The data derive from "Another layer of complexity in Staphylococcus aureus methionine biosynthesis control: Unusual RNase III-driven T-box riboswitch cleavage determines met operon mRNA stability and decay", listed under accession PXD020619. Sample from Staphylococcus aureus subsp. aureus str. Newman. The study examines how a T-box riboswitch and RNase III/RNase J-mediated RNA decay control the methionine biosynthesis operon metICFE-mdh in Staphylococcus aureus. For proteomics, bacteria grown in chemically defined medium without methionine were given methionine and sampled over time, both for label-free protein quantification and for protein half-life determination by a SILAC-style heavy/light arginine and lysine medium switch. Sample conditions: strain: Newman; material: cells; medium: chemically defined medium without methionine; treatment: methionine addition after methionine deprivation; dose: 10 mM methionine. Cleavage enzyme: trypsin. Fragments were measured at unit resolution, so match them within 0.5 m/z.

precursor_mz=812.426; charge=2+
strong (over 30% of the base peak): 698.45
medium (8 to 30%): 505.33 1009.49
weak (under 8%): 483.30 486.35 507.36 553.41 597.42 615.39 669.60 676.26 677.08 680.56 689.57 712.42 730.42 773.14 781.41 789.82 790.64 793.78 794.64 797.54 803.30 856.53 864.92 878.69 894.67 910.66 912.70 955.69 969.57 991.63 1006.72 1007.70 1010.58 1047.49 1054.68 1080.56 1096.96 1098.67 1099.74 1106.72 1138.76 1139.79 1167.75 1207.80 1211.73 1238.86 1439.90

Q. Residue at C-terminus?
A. Arginine (R)

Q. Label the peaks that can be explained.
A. 486.35 -> y4, 730.42 -> y6, 698.45 -> y12^2, 1138.76 -> b10, 1207.80 -> y10-H2O, 689.57 -> y12-H2O^2, 505.33 -> y8^2 or b9^2, 1009.49 -> b9 or y8, 1139.79 -> b10 13C

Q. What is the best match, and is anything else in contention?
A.
- IDGITDLR(+10.01)DETSLR(+10.01) (almost certain)

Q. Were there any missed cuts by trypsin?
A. None were missed.